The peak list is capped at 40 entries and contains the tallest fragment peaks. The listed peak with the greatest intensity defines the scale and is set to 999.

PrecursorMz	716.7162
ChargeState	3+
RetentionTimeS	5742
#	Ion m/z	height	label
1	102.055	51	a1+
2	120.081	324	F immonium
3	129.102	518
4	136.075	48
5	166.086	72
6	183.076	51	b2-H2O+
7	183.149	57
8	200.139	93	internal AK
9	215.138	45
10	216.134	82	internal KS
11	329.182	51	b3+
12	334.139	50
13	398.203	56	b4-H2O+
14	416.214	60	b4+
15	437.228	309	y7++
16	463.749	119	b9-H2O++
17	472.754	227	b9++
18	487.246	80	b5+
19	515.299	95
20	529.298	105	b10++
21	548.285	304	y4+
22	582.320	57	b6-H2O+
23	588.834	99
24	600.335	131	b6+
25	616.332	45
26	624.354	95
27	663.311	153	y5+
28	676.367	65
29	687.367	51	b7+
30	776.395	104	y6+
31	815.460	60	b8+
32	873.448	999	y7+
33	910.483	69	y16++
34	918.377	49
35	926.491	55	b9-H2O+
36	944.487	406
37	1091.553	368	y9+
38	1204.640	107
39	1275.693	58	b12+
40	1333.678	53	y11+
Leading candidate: (+42.01)-SAKSAISKEIFAPLDERML, 99%
Elemental formula: C95H158N24O30S
Monoisotopic mass: 2147.1296 Da
Bond coverage: 12 of 18
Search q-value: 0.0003
Protein: Syntaxin-binding protein 6 (STXBP6, Q8NFX7)
Residues: 2-20
Measured neutral mass: 2147.127 Da

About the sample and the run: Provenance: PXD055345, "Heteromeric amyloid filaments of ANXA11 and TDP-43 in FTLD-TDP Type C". The sample was sourced from Homo sapiens. Protein cleavage by chymotrypsin. Note that the data were acquired on Q Exactive Plus with HCD fragmentation.